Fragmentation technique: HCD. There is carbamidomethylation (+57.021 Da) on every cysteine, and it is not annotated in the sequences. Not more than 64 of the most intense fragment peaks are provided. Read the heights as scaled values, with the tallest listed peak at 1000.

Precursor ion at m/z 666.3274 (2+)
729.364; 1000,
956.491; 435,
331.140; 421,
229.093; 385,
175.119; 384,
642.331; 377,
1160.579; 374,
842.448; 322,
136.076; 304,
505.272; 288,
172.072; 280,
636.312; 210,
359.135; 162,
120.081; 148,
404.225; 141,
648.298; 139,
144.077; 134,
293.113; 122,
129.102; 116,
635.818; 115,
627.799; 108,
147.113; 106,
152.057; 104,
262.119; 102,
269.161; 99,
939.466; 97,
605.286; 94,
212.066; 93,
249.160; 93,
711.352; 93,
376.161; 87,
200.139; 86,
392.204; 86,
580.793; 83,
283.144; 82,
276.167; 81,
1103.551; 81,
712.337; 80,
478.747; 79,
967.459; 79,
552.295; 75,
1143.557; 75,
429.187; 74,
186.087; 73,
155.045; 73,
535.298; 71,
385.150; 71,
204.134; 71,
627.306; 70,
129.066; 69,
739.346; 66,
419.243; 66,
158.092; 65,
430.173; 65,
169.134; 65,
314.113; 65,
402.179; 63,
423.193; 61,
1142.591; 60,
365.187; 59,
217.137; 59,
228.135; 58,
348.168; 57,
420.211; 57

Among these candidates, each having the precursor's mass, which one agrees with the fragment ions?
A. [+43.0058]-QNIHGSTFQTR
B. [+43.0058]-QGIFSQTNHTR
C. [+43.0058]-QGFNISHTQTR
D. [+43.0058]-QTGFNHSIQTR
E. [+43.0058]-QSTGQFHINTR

Option C, [+43.0058]-QGFNISHTQTR.

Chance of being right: 0.99
Annotated peaks: 175.119 (y1), 276.167 (y2), 404.225 (y3), 505.272 (y4), 642.331 (y5), 729.364 (y6), 365.187 (y6²⁺), 842.448 (y7), 956.491 (y8), 478.747 (y8²⁺), 1103.551 (y9), 1160.579 (y10), 580.793 (y10²⁺), 172.072 (b1), 229.093 (b2), 376.161 (b3), 158.092 (y1-NH3), 711.352 (y6-H2O), 712.337 (y6-NH3), 939.466 (y8-NH3), 1143.557 (y10-NH3), 212.066 (b2-NH3), 359.135 (b3-NH3), 144.077 (a1), 348.168 (a3), 200.139 (int. NI-CO), 228.135 (int. NI), 262.119 (int. FN), 120.081 (imm. F)